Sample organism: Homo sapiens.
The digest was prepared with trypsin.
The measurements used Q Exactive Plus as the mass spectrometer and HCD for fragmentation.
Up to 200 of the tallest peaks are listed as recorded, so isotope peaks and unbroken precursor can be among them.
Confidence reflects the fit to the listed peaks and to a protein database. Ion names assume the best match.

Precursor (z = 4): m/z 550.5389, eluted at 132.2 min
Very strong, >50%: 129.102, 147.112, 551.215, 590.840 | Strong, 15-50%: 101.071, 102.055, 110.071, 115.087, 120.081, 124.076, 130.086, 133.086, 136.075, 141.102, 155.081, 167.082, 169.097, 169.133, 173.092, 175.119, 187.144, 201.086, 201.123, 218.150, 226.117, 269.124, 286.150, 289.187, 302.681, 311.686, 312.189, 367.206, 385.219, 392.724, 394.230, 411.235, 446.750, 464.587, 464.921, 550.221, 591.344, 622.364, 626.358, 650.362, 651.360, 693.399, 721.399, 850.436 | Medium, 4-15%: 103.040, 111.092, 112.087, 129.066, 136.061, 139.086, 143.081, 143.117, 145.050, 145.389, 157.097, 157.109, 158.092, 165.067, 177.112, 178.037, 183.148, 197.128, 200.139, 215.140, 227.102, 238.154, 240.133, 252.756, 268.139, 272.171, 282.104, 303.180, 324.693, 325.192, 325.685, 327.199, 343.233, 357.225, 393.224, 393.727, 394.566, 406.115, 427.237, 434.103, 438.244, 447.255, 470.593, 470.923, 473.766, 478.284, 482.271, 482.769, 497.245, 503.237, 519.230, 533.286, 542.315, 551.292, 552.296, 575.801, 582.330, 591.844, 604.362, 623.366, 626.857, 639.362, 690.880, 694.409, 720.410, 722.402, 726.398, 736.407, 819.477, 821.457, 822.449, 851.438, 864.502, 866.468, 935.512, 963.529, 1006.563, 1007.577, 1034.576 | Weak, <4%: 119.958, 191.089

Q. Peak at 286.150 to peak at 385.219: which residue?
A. Observed 99.069, residue mass 99.068, matched to valine (V).

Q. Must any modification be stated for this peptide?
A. Yes, as follows: phosphorylation on S5.

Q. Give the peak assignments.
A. 101.071 is immonium Q, 102.055 is a1, 112.087 is immonium R-NH3, 129.102 is y1-H2O, 130.086 is y1-NH3, 147.112 is y1, 200.139 is y2-H2O, 201.123 is y2-NH3, 218.150 is y2, 226.117 is int. PAG, 268.139 is b2-H2O, 269.124 is b2-NH3, 286.150 is b2, 289.187 is y3, 325.685 is b6-H3PO4^2+, 357.225 is a3, 367.206 is b3-H2O, 385.219 is b3, 394.230 is y12^3+, 394.566 is y12^3+ 13C, 478.284 is y10^2+, 482.271 is b4, 542.315 is y11^2+, 582.330 is y12-NH3^2+, 590.840 is y12^2+, 591.344 is y12^2+ 13C, 591.844 is y12^2+ 13C2, 626.358 is y13^2+, 626.857 is y13^2+ 13C, 650.362 is b6-H3PO4, 651.360 is b6-H3PO4 13C, 690.880 is y14^2+, 721.399 is b7-H3PO4, 722.402 is b7-H3PO4 13C, 726.398 is y15^2+, 850.436 is b8-H3PO4, 851.438 is b8-H3PO4 13C

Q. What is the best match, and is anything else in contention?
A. ERVPS[Phospho]VAEAPQLRPAGTAAAK
Certainty: almost certain
Other contenders: n/a

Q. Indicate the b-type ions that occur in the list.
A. b2, b3 and b4.